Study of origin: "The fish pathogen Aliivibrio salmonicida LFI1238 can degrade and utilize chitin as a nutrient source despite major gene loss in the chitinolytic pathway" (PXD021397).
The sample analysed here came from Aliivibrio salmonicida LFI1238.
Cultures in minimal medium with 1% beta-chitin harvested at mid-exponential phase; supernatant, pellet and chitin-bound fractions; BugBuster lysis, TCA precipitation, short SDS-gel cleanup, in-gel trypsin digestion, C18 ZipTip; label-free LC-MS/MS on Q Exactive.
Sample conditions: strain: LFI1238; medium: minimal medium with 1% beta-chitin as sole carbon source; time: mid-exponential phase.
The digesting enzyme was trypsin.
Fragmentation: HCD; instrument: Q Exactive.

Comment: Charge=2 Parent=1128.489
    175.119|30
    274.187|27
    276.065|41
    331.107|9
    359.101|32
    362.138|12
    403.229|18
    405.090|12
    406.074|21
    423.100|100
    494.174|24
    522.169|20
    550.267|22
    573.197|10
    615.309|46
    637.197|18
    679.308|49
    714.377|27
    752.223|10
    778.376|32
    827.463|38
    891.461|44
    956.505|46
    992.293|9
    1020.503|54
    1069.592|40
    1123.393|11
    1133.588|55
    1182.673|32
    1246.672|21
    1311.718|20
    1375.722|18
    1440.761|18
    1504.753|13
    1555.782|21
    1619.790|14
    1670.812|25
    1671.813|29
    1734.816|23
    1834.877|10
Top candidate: C(+57.02)DM(+15.99)VDDEELLELVEM(+15.99)EVR - 99%
Modified residues: carbamidomethylation on C1, oxidation on M3 and oxidation on M15 | Elemental formula: C91H150N22O38S3 | Theoretical neutral mass: 2254.9644 Da | Explained intensity: 96% | Bond coverage: 16 of 17 | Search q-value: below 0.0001 | Neutral mass: 2254.963 Da
Marked peaks:
    175.119|30 y1
    274.187|27 y2
    276.065|41 b2
    331.107|9 none
    359.101|32 b3-CH4SO
    362.138|12 internal DM(+15.99)V
    403.229|18 y3
    405.090|12 b3-H2O
    406.074|21 none
    423.100|100 b3
    494.174|24 a4
    522.169|20 b4
    550.267|22 y4
    573.197|10 b5-CH4SO
    615.309|46 y5-CH4SO
    637.197|18 b5
    679.308|49 y5
    714.377|27 y6-CH4SO
    752.223|10 b6
    778.376|32 y6
    827.463|38 y7-CH4SO
    891.461|44 y7
    956.505|46 y8-CH4SO
    992.293|9 b8-H2O
    1020.503|54 y8
    1069.592|40 y9-CH4SO
    1123.393|11 b9
    1133.588|55 y9
    1182.673|32 y10-CH4SO
    1246.672|21 y10
    1311.718|20 y11-CH4SO
    1375.722|18 y11
    1440.761|18 y12-CH4SO
    1504.753|13 y12
    1555.782|21 y13-CH4SO
    1619.790|14 y13
    1670.812|25 y14-CH4SO
    1671.813|29 y14-CH4SO+i
    1734.816|23 y14
    1834.877|10 none